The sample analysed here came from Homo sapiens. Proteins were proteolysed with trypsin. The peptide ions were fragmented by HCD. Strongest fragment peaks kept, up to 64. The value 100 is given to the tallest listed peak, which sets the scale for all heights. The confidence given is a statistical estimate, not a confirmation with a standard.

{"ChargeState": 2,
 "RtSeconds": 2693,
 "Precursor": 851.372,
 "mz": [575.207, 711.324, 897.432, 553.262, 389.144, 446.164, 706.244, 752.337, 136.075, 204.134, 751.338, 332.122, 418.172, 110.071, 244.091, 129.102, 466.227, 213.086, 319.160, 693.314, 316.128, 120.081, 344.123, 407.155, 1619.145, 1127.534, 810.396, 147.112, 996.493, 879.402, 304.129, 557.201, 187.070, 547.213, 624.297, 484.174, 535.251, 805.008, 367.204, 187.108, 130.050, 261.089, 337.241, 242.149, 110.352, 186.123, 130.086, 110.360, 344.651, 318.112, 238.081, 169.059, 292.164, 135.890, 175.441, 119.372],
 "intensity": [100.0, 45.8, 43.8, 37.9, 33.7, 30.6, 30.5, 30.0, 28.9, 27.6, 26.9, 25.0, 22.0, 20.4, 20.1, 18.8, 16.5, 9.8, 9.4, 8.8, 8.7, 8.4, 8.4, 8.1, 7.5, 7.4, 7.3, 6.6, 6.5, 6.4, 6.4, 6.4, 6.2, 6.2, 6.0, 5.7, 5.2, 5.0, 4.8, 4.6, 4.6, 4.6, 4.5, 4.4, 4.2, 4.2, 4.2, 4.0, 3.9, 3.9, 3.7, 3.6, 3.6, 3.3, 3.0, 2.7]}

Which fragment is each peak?
imm. F 120.081
y1-H2O 129.102
y1-NH3 130.086
imm. Y 136.075
y1 147.112
b2 169.059
y2-H2O 186.123
int(GE) 187.070
y2-NH3 187.108
y2 204.134
int(GGE) 244.091
int(EM) 261.089
a3 304.129
int(GEM) 318.112
y3 319.160
b3 332.122
b4 389.144
int(YGGE) 407.155
a5 418.172
b5 446.164
y4 466.227
y5-H2O 535.251
a6 547.213
y5 553.262
b6-H2O 557.201
b6 575.207
y6 624.297
y7-H2O 693.314
b7 706.244
y7 711.324
y8 810.396
y9 897.432
y10 996.493
y11 1127.534

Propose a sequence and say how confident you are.
(-17.03)-QGYGGEMVSVSASFDGK
Match probability: 99%

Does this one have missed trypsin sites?
Zero.